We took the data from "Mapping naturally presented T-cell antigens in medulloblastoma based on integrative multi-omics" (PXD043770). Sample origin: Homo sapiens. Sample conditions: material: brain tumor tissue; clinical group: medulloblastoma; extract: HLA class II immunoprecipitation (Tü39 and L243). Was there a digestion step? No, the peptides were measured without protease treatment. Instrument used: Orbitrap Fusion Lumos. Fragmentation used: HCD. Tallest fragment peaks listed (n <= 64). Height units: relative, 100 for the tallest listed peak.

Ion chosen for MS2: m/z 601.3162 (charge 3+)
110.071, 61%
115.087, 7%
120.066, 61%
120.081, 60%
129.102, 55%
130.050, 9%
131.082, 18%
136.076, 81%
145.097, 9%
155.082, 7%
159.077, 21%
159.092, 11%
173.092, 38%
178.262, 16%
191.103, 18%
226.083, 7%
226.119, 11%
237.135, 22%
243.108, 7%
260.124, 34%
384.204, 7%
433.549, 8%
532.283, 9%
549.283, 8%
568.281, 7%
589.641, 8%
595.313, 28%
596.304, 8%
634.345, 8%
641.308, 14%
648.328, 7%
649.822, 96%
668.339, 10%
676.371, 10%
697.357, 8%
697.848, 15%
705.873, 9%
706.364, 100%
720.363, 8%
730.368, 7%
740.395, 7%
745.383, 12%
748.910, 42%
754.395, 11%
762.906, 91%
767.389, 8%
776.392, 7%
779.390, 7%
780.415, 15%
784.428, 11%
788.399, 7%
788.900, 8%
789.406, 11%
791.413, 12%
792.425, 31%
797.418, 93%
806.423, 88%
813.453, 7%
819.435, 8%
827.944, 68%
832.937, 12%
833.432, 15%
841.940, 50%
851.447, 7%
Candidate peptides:
1) NQNIRTWRNDLISAT - 90%
Elemental formula: C76H124N26O25; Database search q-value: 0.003; Species: Homo sapiens; Measured neutral mass: 1800.927 Da; Order not shown by the fragments: N1-Q2, N3-D10
Fragment ions:
110.071, 61% "?"
115.087, 7% "?"
120.066, 61% "y1"
120.081, 60% "?"
129.102, 55% "?"
130.050, 9% "?"
131.082, 18% "int SA-CO"
136.076, 81% "?"
145.097, 9% "?"
155.082, 7% "?"
159.077, 21% "int SA"
159.092, 11% "Imm-W"
173.092, 38% "y2-H2O"
178.262, 16% "?"
191.103, 18% "y2"
226.083, 7% "b2-NH3"
226.119, 11% "?"
237.135, 22% "?"
243.108, 7% "b2"
260.124, 34% "y3-H2O"
384.204, 7% "?"
433.549, 8% "?"
532.283, 9% "?"
549.283, 8% "?"
568.281, 7% "?"
589.641, 8% "?"
595.313, 28% "p-H2O 3+"
596.304, 8% "?"
634.345, 8% "?"
641.308, 14% "b10-NH3 2+"
648.328, 7% "?"
649.822, 96% "b10 2+"
668.339, 10% "?"
676.371, 10% "?"
697.357, 8% "b11-H2O 2+"
697.848, 15% "b11-NH3 2+"
705.873, 9% "?"
706.364, 100% "b11 2+"
720.363, 8% "?"
730.368, 7% "?"
740.395, 7% "?"
745.383, 12% "?"
748.910, 42% "?"
754.395, 11% "b12-NH3 2+"
762.906, 91% "b12 2+"
767.389, 8% "?"
776.392, 7% "?"
779.390, 7% "?"
780.415, 15% "y13 2+"
784.428, 11% "?"
788.399, 7% "?"
788.900, 8% "?"
789.406, 11% "?"
791.413, 12% "?"
792.425, 31% "?"
797.418, 93% "b13-H2O 2+"
806.423, 88% "b13 2+"
813.453, 7% "?"
819.435, 8% "?"
827.944, 68% "?"
832.937, 12% "b14-H2O 2+"
833.432, 15% "b14-NH3 2+"
841.940, 50% "b14 2+"
851.447, 7% "?"